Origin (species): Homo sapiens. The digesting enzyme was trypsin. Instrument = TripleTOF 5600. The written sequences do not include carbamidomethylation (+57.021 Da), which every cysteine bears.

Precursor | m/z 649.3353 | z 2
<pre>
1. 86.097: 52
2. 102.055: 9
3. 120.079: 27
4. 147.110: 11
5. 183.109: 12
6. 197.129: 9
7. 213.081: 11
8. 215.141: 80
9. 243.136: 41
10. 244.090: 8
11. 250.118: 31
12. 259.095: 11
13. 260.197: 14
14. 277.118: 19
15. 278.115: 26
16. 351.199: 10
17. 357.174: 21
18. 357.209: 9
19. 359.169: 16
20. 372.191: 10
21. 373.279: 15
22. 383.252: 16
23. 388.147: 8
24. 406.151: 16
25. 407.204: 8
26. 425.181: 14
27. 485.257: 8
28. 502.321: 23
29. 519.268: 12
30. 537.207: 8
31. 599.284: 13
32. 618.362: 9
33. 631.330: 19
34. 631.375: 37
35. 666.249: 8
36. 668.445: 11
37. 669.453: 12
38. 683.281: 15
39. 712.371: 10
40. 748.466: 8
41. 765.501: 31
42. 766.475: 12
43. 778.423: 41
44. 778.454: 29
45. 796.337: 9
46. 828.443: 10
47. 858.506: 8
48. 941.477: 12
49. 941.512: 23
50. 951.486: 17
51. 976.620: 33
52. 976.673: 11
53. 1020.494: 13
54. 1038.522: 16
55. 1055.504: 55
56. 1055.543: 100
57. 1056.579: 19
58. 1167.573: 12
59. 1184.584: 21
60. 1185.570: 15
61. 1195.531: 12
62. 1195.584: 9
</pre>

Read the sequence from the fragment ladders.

The precursor has m/z 649.3353 and charge 2+, which gives a neutral mass of 1296.656 Da.

The y ions, taken from the C-terminus, build up from water plus a proton (19.018):
y2 260.197: +241.179 = possibly K + L/I (order not shown)
y3 373.279: +113.082 = L/I
y4 502.321: +129.042 = E
y5 631.375: +129.054 = E
y7 941.512: +310.137 = possibly F + Y (order not shown)
y8 1055.543: +114.031 = N
y9 1184.584: +129.041 = E
From the last y ion up to MH+: 113.08 = L/I

b series, N-terminal end first, starting from the mass of a proton (1.007):
b2 243.136: +242.129 = possibly E + L/I, or K + N (order not shown)
b3 357.174: +114.038 = N
b(n) 796.337: +439.163 = a gap that this step does not resolve

These steps get as far as LEN(310.137 Da)EEL(241.179 Da), leaving the gaps open. Leu and Ile weigh the same, so both are written L.

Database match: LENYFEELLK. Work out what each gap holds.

- YF: calculated 310.132, observed 310.137
- LK: calculated 241.179, observed 241.179
Its calculated mass is 1296.660 Da, and the precursor gives 1296.656.

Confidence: 99%
Peak annotations:
immonium L/I	86.097
immonium E	102.055
immonium F	120.079
a2	215.141
b2	243.136
internal-NY-CO	250.118
internal-EE	259.095
y2	260.197
internal-FE	277.118
internal-NY	278.115
b3	357.174
y3	373.279
internal-NYF	425.181
internal-EELL	485.257
y4	502.321
y8-H2O(2+)	519.268
y5	631.375
y6	778.423
b6	796.337
y7	941.512
y8-NH3	1038.522
y8	1055.543
y9-NH3	1167.573
y9	1184.584